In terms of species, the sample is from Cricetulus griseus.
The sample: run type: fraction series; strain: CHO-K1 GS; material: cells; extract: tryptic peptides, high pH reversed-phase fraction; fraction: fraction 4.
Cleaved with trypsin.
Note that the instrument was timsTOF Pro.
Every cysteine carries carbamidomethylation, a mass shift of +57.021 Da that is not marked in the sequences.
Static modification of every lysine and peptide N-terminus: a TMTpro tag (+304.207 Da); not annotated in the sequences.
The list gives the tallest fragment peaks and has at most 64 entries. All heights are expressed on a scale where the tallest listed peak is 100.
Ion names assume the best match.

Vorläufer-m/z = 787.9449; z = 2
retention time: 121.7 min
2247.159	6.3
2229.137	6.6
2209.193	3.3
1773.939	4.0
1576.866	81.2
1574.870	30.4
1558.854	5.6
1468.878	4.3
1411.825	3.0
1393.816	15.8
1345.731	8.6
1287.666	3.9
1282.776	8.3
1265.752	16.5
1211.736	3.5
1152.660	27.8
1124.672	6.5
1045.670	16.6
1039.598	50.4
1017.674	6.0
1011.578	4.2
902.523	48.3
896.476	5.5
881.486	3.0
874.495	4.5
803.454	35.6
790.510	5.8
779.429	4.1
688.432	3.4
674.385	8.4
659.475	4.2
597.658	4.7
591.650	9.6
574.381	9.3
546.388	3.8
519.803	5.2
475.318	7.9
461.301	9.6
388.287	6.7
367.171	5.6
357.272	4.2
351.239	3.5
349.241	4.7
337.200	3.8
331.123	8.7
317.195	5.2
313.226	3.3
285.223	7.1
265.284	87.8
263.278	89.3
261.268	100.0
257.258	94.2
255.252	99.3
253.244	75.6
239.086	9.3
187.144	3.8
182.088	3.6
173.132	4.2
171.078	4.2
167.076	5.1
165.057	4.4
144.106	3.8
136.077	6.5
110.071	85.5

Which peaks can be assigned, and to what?
b2 +VA = 475.318, b3 +V = 574.381, b4 +N = 688.432, b5 +D = 803.454, b6 +V = 902.523, b7 +H = 1039.598, b8 +L = 1152.660, b9 +L = 1265.752, b10 +Q = 1393.816, a3 = 546.388, a8 = 1124.672, precursor-17^2 = 779.429, precursor = 1574.870, Imm-H = 110.071, Imm-Y = 136.077

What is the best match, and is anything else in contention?
VAVNDVHLLQY (0.99)

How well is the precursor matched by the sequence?
Calculated m/z: 787.9467; error: -2.3 ppm.

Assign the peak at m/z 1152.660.
Peak m/z 1152.660 -> b8: the first 8 residues (VAVNDVHL), charge 1+.

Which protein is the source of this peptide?
Galectin (I79_006244, G3H7B3), residues 242 to 252; number of other genes with the same peptide: 1.